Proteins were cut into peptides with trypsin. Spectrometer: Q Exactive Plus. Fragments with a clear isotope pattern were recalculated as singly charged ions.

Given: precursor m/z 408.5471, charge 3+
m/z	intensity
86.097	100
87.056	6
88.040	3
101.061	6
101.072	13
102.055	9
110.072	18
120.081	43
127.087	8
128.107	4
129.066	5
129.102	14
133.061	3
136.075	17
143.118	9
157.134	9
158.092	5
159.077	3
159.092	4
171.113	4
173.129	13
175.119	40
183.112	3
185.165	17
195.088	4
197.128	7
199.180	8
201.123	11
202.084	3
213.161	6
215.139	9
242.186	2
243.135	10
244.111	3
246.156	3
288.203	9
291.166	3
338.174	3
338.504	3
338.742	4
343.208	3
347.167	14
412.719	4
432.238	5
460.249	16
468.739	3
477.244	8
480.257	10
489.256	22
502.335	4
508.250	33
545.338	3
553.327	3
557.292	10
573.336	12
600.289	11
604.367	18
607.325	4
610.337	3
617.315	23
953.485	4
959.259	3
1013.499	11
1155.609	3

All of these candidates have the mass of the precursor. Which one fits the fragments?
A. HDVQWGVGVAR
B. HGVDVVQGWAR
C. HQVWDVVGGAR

B. Looking at matched b and y ions, we get 2 for A, 8 for B and 2 for C.

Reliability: high
Fragment ions:
175.12  y_1
508.25  b_5
617.32  y_5
489.26  y_4
110.07  imm. H
101.07  imm. Q
600.29  y_5-NH3
480.26  a_5
158.09  y_1-NH3
432.24  y_3
607.33  b_6
159.09  imm. W
195.09  b_2
246.16  y_2
88.04  imm. D